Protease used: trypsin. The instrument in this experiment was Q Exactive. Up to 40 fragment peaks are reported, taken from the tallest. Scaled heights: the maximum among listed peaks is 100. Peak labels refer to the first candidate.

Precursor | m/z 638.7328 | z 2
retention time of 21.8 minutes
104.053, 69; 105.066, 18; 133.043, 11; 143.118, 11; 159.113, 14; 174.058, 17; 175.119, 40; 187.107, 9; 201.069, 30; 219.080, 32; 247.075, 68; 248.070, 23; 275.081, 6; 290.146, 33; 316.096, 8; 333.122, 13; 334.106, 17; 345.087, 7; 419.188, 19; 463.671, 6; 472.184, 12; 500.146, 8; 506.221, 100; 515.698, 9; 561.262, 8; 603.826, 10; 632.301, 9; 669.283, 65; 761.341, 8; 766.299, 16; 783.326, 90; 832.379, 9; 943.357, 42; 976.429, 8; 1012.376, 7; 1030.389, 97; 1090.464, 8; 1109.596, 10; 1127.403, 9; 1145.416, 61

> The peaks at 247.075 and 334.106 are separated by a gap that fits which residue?
The spacing comes out at 87.031. That corresponds to serine (S), residue mass 87.032.

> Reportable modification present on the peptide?
Yes, the peptide bears carbamidomethylation on C4.

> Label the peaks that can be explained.
  175.12 y1+ +R
  290.15 y2+ +D
  419.19 y3+ +E
  506.22 y4+ +S
  669.28 y5+ +Y
  783.33 y6+ +N
  943.36 y7+ +C[Carbamidomethyl]
  472.18 y7++
  1030.39 y8+ +S
  515.70 y8++
  1145.42 y9+ +D
  247.08 b2+ +MD
  334.11 b3+ +S
  766.30 y6-NH3+
  463.67 y7-NH3++
  1012.38 y8-H2O+
  1127.40 y9-H2O+
  316.10 b3-H2O+
  219.08 a2+
  248.07 SC[Carbamidomethyl] internal
  275.08 C[Carbamidomethyl]N internal
  104.05 immonium M
  133.04 immonium C(cam)

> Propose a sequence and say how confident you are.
{"MDSC[Carbamidomethyl]NYSEDR": "almost certain"}